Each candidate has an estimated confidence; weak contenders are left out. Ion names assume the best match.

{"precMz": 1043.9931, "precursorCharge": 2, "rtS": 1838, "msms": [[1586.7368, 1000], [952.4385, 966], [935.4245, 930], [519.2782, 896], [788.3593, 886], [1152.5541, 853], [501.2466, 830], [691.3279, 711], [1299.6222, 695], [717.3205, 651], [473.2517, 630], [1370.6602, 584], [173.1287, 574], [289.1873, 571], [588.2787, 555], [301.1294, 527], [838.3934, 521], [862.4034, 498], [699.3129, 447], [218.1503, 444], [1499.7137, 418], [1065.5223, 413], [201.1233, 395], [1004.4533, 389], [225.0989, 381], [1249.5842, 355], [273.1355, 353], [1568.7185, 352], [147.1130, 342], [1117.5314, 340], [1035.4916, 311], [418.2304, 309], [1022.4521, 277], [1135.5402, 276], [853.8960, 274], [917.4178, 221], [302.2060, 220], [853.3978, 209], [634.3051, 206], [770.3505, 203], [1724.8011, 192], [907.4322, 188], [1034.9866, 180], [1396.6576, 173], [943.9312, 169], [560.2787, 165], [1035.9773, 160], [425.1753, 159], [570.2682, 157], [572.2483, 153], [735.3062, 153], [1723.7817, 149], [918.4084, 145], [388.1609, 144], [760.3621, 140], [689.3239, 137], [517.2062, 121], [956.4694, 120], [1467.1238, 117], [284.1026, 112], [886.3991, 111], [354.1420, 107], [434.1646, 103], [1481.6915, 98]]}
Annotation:
* 147.11 = y(1)
* 173.13 = a(2)
* 201.12 = b(2)
* 218.15 = y(2)
* 225.10 = int(HS)
* 273.14 = int(YH-CO)
* 289.19 = y(3)
* 301.13 = int(YH)
* 354.14 = int(HSE)
* 388.16 = int(YHS)
* 418.23 = y(4)
* 425.18 = int(HSEA)
* 434.16 = int(NFGD)
* 473.25 = a(4)
* 501.25 = b(4)
* 517.21 = int(YHSE)
* 519.28 = y(5)
* 570.27 = b(5)-H2O
* 588.28 = b(5)
* 634.31 = y(6)
* 689.32 = a(6)
* 691.33 = y(7)
* 699.31 = b(6)-H2O
* 717.32 = b(6)
* 760.36 = a(7)
* 770.35 = b(7)-H2O
* 788.36 = b(7)
* 838.39 = y(8)
* 853.40 = y(16)-H2O^2+
* 853.90 = y(16)-H2O^2+ isotope
* 862.40 = y(16)^2+
* 907.43 = a(8)
* 917.42 = b(8)-H2O
* 935.42 = b(8)
* 943.93 = y(17)^2+
* 952.44 = y(9)
* 1004.45 = b(9)-H2O
* 1022.45 = b(9)
* 1034.99 = prec-H2O^2+
* 1035.49 = prec-H2O^2+ isotope
* 1065.52 = y(10)
* 1117.53 = b(10)-H2O
* 1135.54 = b(10)
* 1152.55 = y(11)
* 1249.58 = b(11)
* 1299.62 = y(12)
* 1370.66 = y(13)
* 1396.66 = b(12)
* 1481.69 = y(14)-H2O
* 1499.71 = y(14)
* 1586.74 = y(15)
* 1723.78 = y(16)
Top hit: SLYHSEAFSINFGDTEAAK
ID confidence: very strong
PTMs: none
Formula: C93H135N23O32
Explained intensity: 91%
Cleavages seen: 17 of 18
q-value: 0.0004
Measured neutral mass: 2085.972 Da

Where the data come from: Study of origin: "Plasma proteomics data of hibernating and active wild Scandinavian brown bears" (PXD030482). The material is from Ursus arctos arctos. Sample conditions: material: blood plasma (EDTA); extract: 50K MWCO filter permeate. The digesting enzyme was trypsin. How were the spectra acquired? On Q Exactive HF, using HCD.